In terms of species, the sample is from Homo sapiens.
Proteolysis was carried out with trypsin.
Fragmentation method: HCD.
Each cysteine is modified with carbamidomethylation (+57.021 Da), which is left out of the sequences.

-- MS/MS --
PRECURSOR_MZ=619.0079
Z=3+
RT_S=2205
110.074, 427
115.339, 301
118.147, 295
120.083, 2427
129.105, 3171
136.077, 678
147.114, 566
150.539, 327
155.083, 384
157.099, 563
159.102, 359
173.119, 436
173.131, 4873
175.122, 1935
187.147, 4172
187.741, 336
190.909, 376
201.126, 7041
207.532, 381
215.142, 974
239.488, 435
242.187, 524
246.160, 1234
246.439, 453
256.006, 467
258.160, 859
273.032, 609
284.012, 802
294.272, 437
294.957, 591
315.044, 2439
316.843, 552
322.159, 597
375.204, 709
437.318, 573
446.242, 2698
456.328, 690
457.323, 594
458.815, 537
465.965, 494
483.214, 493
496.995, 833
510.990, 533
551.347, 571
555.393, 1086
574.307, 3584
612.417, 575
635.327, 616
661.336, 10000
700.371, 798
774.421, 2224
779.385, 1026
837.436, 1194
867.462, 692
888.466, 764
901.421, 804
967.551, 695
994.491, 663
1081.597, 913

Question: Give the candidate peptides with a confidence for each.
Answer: TIKIVGPEENLSQAEAR
Conf.: 99%
Competing matches: none found

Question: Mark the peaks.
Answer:
175.122	y1
187.147	a2
215.142	b2
246.160	y2
375.204	y3
446.242	y4
456.328	b4
555.393	b5
574.307	y5
612.417	b6
661.336	y6
774.421	y7
888.466	y8
967.551	b9
1081.597	b10